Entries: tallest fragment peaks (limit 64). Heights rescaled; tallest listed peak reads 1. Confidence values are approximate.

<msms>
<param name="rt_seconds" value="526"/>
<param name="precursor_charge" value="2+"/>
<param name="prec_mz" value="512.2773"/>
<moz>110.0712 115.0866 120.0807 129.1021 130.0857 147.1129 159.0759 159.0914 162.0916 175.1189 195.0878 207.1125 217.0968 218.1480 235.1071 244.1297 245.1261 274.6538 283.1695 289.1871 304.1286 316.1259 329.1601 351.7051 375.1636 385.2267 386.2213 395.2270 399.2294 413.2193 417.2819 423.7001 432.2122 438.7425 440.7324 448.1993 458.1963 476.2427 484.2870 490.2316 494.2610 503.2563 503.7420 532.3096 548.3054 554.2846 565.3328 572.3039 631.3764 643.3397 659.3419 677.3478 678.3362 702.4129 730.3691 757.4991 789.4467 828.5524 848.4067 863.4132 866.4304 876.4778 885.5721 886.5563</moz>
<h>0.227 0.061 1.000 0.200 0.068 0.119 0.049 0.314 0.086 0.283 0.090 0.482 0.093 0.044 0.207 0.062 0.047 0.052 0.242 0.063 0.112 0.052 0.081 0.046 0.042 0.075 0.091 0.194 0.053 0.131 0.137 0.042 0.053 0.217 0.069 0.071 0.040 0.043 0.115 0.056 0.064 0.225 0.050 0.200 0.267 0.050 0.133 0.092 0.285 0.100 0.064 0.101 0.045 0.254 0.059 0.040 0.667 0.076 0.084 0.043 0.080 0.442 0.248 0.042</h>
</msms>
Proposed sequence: FSSAVDKAAK
Match probability: 99%
Modified residues: none; Formula: C45H74N12O15; Precursor mass error: +0.4 ppm; Share of listed intensity explained: 55%; Protein: Small ribosomal subunit protein bS20 (rpsT, B2UM23); Taxon: Akkermansia muciniphila; Specificity: one end was not made by the enzyme; Order not shown by the fragments: none
Peak identities:
147.1129 → y1
218.1480 → y2
289.1871 → y3
417.2819 → y4
532.3096 → y5
631.3764 → y6
702.4129 → y7
789.4467 → y8
395.2270 → y8 2+
876.4778 → y9
438.7425 → y9 2+
235.1071 → b2
129.1021 → y1-H2O
130.0857 → y1-NH3
386.2213 → y8-H2O 2+
217.0968 → b2-H2O
304.1286 → b3-H2O
375.1636 → b4-H2O
207.1125 → a2
159.0759 → internal SA
244.1297 → internal DK
120.0807 → imm F

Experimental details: The analysed material came from Akkermansia muciniphila ATCC BAA-835. Experimental condition: strain: MucT (ATCC BAA-835); material: cells; medium: basal medium; treatment: vehicle control; time: 12 h. The digesting enzyme was trypsin. For these measurements the instrument was Orbitrap Exploris 480 and fragmentation was done by HCD.